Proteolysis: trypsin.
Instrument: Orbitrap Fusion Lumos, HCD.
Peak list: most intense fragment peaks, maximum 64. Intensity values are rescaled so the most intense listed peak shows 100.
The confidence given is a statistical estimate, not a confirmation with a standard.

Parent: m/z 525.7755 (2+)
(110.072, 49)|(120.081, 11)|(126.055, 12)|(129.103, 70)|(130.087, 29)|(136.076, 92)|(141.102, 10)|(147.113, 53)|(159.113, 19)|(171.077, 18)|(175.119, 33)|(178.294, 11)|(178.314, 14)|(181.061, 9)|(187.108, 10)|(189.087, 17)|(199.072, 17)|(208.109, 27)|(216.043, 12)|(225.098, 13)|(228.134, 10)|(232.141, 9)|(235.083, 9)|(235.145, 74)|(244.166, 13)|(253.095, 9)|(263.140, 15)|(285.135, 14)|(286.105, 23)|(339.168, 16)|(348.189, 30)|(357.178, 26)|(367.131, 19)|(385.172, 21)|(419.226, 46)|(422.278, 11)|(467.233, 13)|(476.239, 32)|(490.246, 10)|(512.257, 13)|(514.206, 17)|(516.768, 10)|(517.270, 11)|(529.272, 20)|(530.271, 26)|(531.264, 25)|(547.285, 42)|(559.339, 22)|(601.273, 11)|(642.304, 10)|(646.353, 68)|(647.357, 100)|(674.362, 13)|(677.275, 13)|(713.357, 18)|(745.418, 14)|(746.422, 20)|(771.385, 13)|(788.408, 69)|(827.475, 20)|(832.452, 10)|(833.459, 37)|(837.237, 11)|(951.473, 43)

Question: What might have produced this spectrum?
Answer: VYNDHFKK - 99%

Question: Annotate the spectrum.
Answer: imm. H at 110.07, imm. F at 120.08, y1-H2O at 129.10, y1-NH3 at 130.09, imm. Y at 136.08, y1 at 147.11, a2 at 235.15, b2 at 263.14, y3 at 422.28, y7-H2O²⁺ at 467.23, y7²⁺ at 476.24, int. NDHF at 514.21, p-H2O²⁺ at 516.77, p-H2O²⁺ M+1 at 517.27, y4 at 559.34, y5 at 674.36, y6-NH3 at 771.39, y6 at 788.41, y7 at 951.47

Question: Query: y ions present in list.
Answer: y1, y3, y4, y5, y6 and y7.

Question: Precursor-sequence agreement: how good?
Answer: The computed m/z is 525.7720; the error is therefore +6.7 ppm.

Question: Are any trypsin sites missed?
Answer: The count is 1, after K7.